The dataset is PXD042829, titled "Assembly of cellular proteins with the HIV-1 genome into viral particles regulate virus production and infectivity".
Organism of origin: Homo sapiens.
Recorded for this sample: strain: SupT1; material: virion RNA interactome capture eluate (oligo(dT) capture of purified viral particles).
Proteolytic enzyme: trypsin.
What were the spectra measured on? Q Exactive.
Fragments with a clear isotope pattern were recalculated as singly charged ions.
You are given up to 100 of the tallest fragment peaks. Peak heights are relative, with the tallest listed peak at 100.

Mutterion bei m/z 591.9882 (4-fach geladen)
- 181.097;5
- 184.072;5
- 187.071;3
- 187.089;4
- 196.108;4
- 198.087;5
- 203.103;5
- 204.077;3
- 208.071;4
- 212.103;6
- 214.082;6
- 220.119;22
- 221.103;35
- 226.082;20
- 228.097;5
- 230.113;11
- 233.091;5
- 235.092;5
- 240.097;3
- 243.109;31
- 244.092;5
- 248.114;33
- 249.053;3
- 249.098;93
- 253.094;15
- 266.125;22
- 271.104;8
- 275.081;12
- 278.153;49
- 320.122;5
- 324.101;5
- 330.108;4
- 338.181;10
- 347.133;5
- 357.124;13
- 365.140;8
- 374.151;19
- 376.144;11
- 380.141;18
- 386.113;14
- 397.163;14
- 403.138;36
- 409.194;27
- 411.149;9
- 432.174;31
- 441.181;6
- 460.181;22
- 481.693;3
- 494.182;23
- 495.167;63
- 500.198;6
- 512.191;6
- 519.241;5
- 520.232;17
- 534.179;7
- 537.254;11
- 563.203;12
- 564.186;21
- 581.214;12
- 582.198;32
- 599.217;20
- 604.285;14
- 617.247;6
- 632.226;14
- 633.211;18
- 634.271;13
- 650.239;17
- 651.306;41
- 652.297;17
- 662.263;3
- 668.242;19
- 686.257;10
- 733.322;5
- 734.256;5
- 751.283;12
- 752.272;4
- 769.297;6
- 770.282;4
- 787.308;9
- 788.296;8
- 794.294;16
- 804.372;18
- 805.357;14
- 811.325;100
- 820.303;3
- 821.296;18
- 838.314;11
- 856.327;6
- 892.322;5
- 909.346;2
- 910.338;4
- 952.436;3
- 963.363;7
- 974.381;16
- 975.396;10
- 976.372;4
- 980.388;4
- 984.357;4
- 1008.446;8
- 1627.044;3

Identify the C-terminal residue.
Lysine, written K.

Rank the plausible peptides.
  QHMDSSTSAASSSNYC[+57.0215]NQMMK - 0.99

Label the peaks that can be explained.
278.153,y2
409.194,y3
537.254,y4
651.306,y5
811.325,y6
974.381,y7
266.125,b2
397.163,b3
512.191,b4
599.217,b5
686.257,b6
787.308,b7
519.241,y4-H2O
520.232,y4-NH3
634.271,y5-NH3
794.294,y6-NH3
976.372,y18-NH3 2+
248.114,b2-H2O
249.098,b2-NH3
380.141,b3-NH3
494.182,b4-H2O
495.167,b4-NH3
581.214,b5-H2O
582.198,b5-NH3
668.242,b6-H2O
769.297,b7-H2O
770.282,b7-NH3
856.327,b8-H2O
500.198,b10-NH3 2+
212.103,int(SAA-H2O)
230.113,int(SAA)
243.109,int(NQ)
275.081,int(C[+57.0215]N)
324.101,int(YC[+57.0215])
374.151,int(NQM)
376.144,int(SSSN)
403.138,int(C[+57.0215]NQ)
534.179,int(C[+57.0215]NQM)

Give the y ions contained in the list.
y2, y3, y4, y5, y6 and y7.

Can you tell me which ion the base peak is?
The signal at m/z 811.325 corresponds to y6, namely the last 6 residues (CNQMMK), charge 1+.